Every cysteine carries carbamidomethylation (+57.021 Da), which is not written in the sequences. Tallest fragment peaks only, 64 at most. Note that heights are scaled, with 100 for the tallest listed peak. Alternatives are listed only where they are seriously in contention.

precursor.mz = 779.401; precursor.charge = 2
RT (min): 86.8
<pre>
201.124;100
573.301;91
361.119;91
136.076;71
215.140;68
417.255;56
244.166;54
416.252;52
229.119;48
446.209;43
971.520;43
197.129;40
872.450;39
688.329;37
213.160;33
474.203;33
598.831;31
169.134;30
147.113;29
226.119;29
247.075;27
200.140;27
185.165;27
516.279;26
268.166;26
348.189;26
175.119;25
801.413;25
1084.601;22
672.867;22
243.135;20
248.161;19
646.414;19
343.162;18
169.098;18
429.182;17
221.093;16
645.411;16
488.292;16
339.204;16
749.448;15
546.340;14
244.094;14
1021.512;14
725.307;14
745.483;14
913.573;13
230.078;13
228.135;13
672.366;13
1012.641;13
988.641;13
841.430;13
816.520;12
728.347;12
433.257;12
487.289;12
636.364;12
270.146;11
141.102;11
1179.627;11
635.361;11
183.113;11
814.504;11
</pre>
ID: MDNIIVAIDGPAGSGK [0.50]; else MDNLIVAIDGPAGSGK [0.50]
Ion assignments, assuming the first: y1 at 147.113; y4 at 348.189; y6 at 516.279; y7 at 573.301; y8 at 688.329; y9 at 801.413; y10 at 872.450; y11 at 971.520; y12 at 1084.601; b2 at 247.075; b3 at 361.119; b4 at 474.203; a4 at 446.209; internal-GPA at 226.119; internal-DNI at 343.162

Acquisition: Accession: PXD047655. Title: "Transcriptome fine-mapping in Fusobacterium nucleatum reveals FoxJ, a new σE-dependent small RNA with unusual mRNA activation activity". The sample was sourced from Fusobacterium nucleatum subsp. nucleatum ATCC 23726. Recorded for this sample: strain: ATCC 23726; material: cells; genome: NZ_CP028109.1. Proteolysis was carried out with trypsin. Instrument and fragmentation method: Orbitrap Fusion, HCD.